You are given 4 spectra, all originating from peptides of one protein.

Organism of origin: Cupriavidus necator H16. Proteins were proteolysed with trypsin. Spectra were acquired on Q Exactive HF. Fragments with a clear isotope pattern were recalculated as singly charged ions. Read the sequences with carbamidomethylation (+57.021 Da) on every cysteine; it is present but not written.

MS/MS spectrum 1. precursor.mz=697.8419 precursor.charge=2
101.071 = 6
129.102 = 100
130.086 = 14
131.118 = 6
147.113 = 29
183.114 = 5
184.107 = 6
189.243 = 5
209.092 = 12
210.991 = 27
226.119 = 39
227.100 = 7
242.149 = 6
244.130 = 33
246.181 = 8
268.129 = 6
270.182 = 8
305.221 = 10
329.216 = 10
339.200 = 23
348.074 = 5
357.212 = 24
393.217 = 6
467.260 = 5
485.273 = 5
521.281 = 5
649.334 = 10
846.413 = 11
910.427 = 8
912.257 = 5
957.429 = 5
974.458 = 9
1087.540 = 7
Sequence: DKLQNM[Oxidation]GAQM[Oxidation]VK
Confidence: 0.99
Alternative assignments: n/a
Interpreted peaks:
101.071 = 6 "Q immonium"
129.102 = 100 "y1-H2O"
130.086 = 14 "y1-NH3"
131.118 = 6 "unknown"
147.113 = 29 "y1"
183.114 = 5 "unknown"
184.107 = 6 "unknown"
189.243 = 5 "unknown"
209.092 = 12 "unknown"
210.991 = 27 "unknown"
226.119 = 39 "b2-H2O"
227.100 = 7 "b2-NH3"
242.149 = 6 "internal LQ"
244.130 = 33 "b2"
246.181 = 8 "y2"
268.129 = 6 "unknown"
270.182 = 8 "unknown"
305.221 = 10 "unknown"
329.216 = 10 "a3"
339.200 = 23 "b3-H2O"
348.074 = 5 "unknown"
357.212 = 24 "b3"
393.217 = 6 "y3"
467.260 = 5 "b4-H2O"
485.273 = 5 "b4"
521.281 = 5 "y4"
649.334 = 10 "y6"
846.413 = 11 "y8-CH4SO"
910.427 = 8 "unknown"
912.257 = 5 "unknown"
957.429 = 5 "unknown"
974.458 = 9 "unknown"
1087.540 = 7 "unknown"

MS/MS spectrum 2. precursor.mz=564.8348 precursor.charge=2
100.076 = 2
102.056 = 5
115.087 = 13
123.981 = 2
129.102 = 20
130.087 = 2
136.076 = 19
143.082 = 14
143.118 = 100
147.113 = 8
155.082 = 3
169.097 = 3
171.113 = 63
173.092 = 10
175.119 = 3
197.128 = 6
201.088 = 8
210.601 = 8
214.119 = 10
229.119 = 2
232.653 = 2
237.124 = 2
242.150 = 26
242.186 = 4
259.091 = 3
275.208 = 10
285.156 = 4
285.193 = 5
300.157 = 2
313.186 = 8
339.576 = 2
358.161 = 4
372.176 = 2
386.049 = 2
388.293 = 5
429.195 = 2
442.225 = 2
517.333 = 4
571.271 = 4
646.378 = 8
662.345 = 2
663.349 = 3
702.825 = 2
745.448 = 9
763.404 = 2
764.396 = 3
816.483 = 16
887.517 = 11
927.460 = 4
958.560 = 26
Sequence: AVAAAVEELKK
Confidence: 0.99
Alternative assignments: n/a
Interpreted peaks:
100.076 = 2 "unknown"
102.056 = 5 "E immonium"
115.087 = 13 "internal AA-CO"
123.981 = 2 "unknown"
129.102 = 20 "y1-H2O"
130.087 = 2 "y1-NH3"
136.076 = 19 "unknown"
143.082 = 14 "internal AA"
143.118 = 100 "a2"
147.113 = 8 "y1"
155.082 = 3 "unknown"
169.097 = 3 "unknown"
171.113 = 63 "b2"
173.092 = 10 "unknown"
175.119 = 3 "unknown"
197.128 = 6 "unknown"
201.088 = 8 "unknown"
210.601 = 8 "unknown"
214.119 = 10 "internal AAA"
229.119 = 2 "internal VE"
232.653 = 2 "unknown"
237.124 = 2 "unknown"
242.150 = 26 "b3"
242.186 = 4 "internal LK"
259.091 = 3 "internal EE"
275.208 = 10 "y2"
285.156 = 4 "unknown"
285.193 = 5 "a4"
300.157 = 2 "internal AVE"
313.186 = 8 "b4"
339.576 = 2 "unknown"
358.161 = 4 "internal VEE"
372.176 = 2 "internal EEL"
386.049 = 2 "unknown"
388.293 = 5 "y3"
429.195 = 2 "internal AVEE"
442.225 = 2 "unknown"
517.333 = 4 "y4"
571.271 = 4 "unknown"
646.378 = 8 "y5"
662.345 = 2 "unknown"
663.349 = 3 "unknown"
702.825 = 2 "unknown"
745.448 = 9 "y6"
763.404 = 2 "unknown"
764.396 = 3 "unknown"
816.483 = 16 "y7"
887.517 = 11 "y8"
927.460 = 4 "unknown"
958.560 = 26 "y9"

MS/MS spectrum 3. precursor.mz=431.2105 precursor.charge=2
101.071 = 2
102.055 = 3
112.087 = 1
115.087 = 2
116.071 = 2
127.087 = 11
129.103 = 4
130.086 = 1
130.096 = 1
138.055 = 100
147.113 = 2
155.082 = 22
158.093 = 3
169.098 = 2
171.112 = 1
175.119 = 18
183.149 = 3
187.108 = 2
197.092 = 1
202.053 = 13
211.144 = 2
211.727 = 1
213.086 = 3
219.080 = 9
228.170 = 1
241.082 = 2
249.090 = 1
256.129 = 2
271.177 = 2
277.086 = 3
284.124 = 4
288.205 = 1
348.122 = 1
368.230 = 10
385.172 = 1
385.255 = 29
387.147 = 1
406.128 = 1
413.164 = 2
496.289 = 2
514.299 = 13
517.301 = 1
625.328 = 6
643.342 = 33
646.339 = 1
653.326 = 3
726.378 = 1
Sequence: AM[Oxidation]EEPLR
Confidence: 0.99
Alternative assignments: n/a
Interpreted peaks:
101.071 = 2 "unknown"
102.055 = 3 "E immonium"
112.087 = 1 "R-NH3 immonium"
115.087 = 2 "unknown"
116.071 = 2 "unknown"
127.087 = 11 "unknown"
129.103 = 4 "unknown"
130.086 = 1 "unknown"
130.096 = 1 "unknown"
138.055 = 100 "unknown"
147.113 = 2 "unknown"
155.082 = 22 "b2-CH4SO"
158.093 = 3 "y1-NH3"
169.098 = 2 "unknown"
171.112 = 1 "unknown"
175.119 = 18 "y1"
183.149 = 3 "unknown"
187.108 = 2 "unknown"
197.092 = 1 "unknown"
202.053 = 13 "unknown"
211.144 = 2 "unknown"
211.727 = 1 "unknown"
213.086 = 3 "unknown"
219.080 = 9 "b2"
228.170 = 1 "unknown"
241.082 = 2 "unknown"
249.090 = 1 "unknown"
256.129 = 2 "unknown"
271.177 = 2 "y2-NH3"
277.086 = 3 "unknown"
284.124 = 4 "b3-CH4SO"
288.205 = 1 "y2"
348.122 = 1 "b3"
368.230 = 10 "y3-NH3"
385.172 = 1 "unknown"
385.255 = 29 "y3"
387.147 = 1 "unknown"
406.128 = 1 "internal M[Oxidation]EE"
413.164 = 2 "b4-CH4SO"
496.289 = 2 "y4-H2O"
514.299 = 13 "y4"
517.301 = 1 "unknown"
625.328 = 6 "y5-H2O"
643.342 = 33 "y5"
646.339 = 1 "unknown"
653.326 = 3 "unknown"
726.378 = 1 "y6-CH4SO"

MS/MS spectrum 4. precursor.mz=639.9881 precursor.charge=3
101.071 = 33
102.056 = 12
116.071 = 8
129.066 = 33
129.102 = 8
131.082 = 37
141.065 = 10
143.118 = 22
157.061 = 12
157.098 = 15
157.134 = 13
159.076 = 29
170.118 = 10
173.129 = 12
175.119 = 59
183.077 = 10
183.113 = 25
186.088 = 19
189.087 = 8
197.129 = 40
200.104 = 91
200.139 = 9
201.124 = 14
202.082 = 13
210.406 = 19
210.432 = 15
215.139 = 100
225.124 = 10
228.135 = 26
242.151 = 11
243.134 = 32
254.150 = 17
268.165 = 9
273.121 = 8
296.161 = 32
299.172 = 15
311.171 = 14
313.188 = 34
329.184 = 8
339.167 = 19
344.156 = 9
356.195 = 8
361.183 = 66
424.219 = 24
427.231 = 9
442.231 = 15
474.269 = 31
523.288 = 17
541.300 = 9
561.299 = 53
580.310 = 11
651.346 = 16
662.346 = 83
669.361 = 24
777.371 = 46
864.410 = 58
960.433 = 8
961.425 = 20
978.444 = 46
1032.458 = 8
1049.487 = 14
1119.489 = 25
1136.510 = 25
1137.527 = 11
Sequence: EIAQVGAISANSDTSIGER
Confidence: 0.99
Alternative assignments: n/a
Interpreted peaks:
101.071 = 33 "Q immonium"
102.056 = 12 "a1"
116.071 = 8 "unknown"
129.066 = 33 "internal GA"
129.102 = 8 "internal VG-CO"
131.082 = 37 "internal SA-CO"
141.065 = 10 "internal SA-H2O"
143.118 = 22 "unknown"
157.061 = 12 "unknown"
157.098 = 15 "internal VG"
157.134 = 13 "unknown"
159.076 = 29 "internal SA"
170.118 = 10 "unknown"
173.129 = 12 "internal IS-CO"
175.119 = 59 "y1"
183.077 = 10 "unknown"
183.113 = 25 "internal IS-H2O"
186.088 = 19 "internal AN"
189.087 = 8 "internal TS"
197.129 = 40 "unknown"
200.104 = 91 "internal AQ"
200.139 = 9 "internal QV-CO"
201.124 = 14 "internal IS"
202.082 = 13 "internal NS"
210.406 = 19 "unknown"
210.432 = 15 "unknown"
215.139 = 100 "a2"
225.124 = 10 "b2-H2O"
228.135 = 26 "internal QV"
242.151 = 11 "internal GAI"
243.134 = 32 "b2"
254.150 = 17 "unknown"
268.165 = 9 "unknown"
273.121 = 8 "internal SAN"
296.161 = 32 "b3-H2O"
299.172 = 15 "internal AQV"
311.171 = 14 "unknown"
313.188 = 34 "internal IAQ"
329.184 = 8 "internal GAIS"
339.167 = 19 "unknown"
344.156 = 9 "y3-NH3"
356.195 = 8 "internal AQVG"
361.183 = 66 "y3"
424.219 = 24 "b4-H2O"
427.231 = 9 "unknown"
442.231 = 15 "b4"
474.269 = 31 "y4"
523.288 = 17 "b5-H2O"
541.300 = 9 "b5"
561.299 = 53 "y5"
580.310 = 11 "b6-H2O"
651.346 = 16 "b7-H2O"
662.346 = 83 "y6"
669.361 = 24 "b7"
777.371 = 46 "y7"
864.410 = 58 "y8"
960.433 = 8 "y9-H2O"
961.425 = 20 "y9-NH3"
978.444 = 46 "y9"
1032.458 = 8 "y10-NH3"
1049.487 = 14 "y10"
1119.489 = 25 "y11-NH3"
1136.510 = 25 "y11"
1137.527 = 11 "unknown"

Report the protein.
Chaperonin GroEL (groEL, Q0KDR7).

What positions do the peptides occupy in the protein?
DKLQNMGAQMVK (64-75), AVAAAVEELKK (123-133), EIAQVGAISANSDTSIGER (143-161), AMEEPLR (446-452).

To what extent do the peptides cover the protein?
9% (49 of 547 residues).